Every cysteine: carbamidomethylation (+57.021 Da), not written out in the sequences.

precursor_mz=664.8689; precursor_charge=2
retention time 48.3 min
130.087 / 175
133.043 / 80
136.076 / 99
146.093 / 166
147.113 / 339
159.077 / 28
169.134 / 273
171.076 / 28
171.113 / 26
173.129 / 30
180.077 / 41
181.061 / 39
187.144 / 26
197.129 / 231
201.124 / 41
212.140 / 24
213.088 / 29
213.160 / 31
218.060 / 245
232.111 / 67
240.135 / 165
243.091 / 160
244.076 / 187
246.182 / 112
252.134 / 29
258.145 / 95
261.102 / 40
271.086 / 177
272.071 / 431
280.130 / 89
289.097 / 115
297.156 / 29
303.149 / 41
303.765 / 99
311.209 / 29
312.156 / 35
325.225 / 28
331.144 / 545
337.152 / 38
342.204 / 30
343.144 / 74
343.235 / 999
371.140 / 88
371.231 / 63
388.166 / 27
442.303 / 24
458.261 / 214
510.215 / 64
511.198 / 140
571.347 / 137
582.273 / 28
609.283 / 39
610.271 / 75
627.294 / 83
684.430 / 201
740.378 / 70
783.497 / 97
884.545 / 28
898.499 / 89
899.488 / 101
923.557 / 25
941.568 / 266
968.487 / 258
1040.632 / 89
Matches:
#1 QCVGTVILDPVK [near certain, 99%]
Modifications: only the fixed ones
Formula: C58H101N15O18S
Monoisotopic mass: 1327.7170 Da
Matched intensity: 66%
Cleavages seen: 10 of 11
Measured neutral mass: 1327.723 Da
Residues whose order the peaks leave open: Q1-C2
Ions assigned:
130.087 / 175 <y1-NH3>
133.043 / 80 <immonium C(cam)>
136.076 / 99 <unknown>
146.093 / 166 <unknown>
147.113 / 339 <y1>
159.077 / 28 <internal GT>
169.134 / 273 <internal PV-CO>
171.076 / 28 <unknown>
171.113 / 26 <unknown>
173.129 / 30 <internal TV-CO>
180.077 / 41 <unknown>
181.061 / 39 <unknown>
187.144 / 26 <unknown>
197.129 / 231 <internal PV>
201.124 / 41 <internal TV>
212.140 / 24 <unknown>
213.088 / 29 <internal DP>
213.160 / 31 <internal VI>
218.060 / 245 <unknown>
232.111 / 67 <unknown>
240.135 / 165 <internal VGT-H2O>
243.091 / 160 <unknown>
244.076 / 187 <unknown>
246.182 / 112 <y2>
252.134 / 29 <unknown>
258.145 / 95 <internal VGT>
261.102 / 40 <a2>
271.086 / 177 <b2-H2O>
272.071 / 431 <b2-NH3>
280.130 / 89 <unknown>
289.097 / 115 <b2>
297.156 / 29 <unknown>
303.149 / 41 <unknown>
303.765 / 99 <unknown>
311.209 / 29 <unknown>
312.156 / 35 <internal DPV>
325.225 / 28 <y3-H2O>
331.144 / 545 <unknown>
337.152 / 38 <unknown>
342.204 / 30 <internal ILD>
343.144 / 74 <unknown>
343.235 / 999 <y3>
371.140 / 88 <b3-NH3>
371.231 / 63 <internal GTVI>
388.166 / 27 <b3>
442.303 / 24 <unknown>
458.261 / 214 <y4>
510.215 / 64 <unknown>
511.198 / 140 <unknown>
571.347 / 137 <y5>
582.273 / 28 <unknown>
609.283 / 39 <unknown>
610.271 / 75 <unknown>
627.294 / 83 <b6-H2O>
684.430 / 201 <y6>
740.378 / 70 <b7-H2O>
783.497 / 97 <y7>
884.545 / 28 <y8>
898.499 / 89 <unknown>
899.488 / 101 <unknown>
923.557 / 25 <y9-H2O>
941.568 / 266 <y9>
968.487 / 258 <b9-H2O>
1040.632 / 89 <y10>

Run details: Origin (species): Equus caballus. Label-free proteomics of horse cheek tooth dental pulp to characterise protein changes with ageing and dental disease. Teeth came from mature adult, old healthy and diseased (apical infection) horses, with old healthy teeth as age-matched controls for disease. The sample: material: dental pulp of cheek tooth; extract: guanidine hydrochloride extract. Proteins were digested with trypsin. Acquired on Q Exactive HF.